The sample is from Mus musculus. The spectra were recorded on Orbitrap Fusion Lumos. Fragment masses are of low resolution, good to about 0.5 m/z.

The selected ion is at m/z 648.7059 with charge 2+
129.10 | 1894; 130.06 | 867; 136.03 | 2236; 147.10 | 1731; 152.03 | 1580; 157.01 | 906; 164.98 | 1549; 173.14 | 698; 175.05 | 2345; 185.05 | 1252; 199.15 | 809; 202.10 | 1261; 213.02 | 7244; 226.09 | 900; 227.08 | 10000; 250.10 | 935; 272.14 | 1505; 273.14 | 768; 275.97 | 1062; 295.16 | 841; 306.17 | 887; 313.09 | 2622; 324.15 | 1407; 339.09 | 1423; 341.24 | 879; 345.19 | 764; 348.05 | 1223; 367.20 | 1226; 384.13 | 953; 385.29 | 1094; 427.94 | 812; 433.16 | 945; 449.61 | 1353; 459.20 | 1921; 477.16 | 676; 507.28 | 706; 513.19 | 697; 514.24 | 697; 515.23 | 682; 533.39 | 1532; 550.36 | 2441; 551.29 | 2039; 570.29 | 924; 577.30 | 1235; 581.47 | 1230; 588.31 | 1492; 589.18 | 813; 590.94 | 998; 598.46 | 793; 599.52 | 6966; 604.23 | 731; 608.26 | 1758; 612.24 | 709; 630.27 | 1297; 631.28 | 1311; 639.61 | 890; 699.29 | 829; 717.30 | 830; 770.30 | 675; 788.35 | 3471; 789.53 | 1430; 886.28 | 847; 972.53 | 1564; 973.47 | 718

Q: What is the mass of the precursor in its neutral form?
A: It comes to 1295.397 Da, via (m/z − 1.00728) × 2.

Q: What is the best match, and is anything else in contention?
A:
1. S(ph)DQAEEGGS(ph)EK | almost certain

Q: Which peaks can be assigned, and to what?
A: y1-H2O = 129.10, y1 = 147.10, b2-H3PO4 = 185.05, y2 = 275.97, b3-H3PO4 = 313.09, y3-H3PO4 = 345.19, b4-H3PO4 = 384.13, y5-H3PO4 = 459.20, b5-H3PO4 = 513.19, y6-H3PO4 = 588.31, parent-H3PO4 2+ = 599.52, parent-H2O 2+ = 639.61, b7-H3PO4 = 699.29, y7-H3PO4 = 717.30, y8-H3PO4 = 788.35, y8-H3PO4 isotope = 789.53, y8 = 886.28

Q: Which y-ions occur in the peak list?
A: y1, y2 and y8.

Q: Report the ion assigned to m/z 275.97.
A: m/z 275.97 = y2; the last 2 residues (EK), charge 1+.

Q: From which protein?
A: Neurofilament medium polypeptide (Nefm, P08553), residues 537 to 547.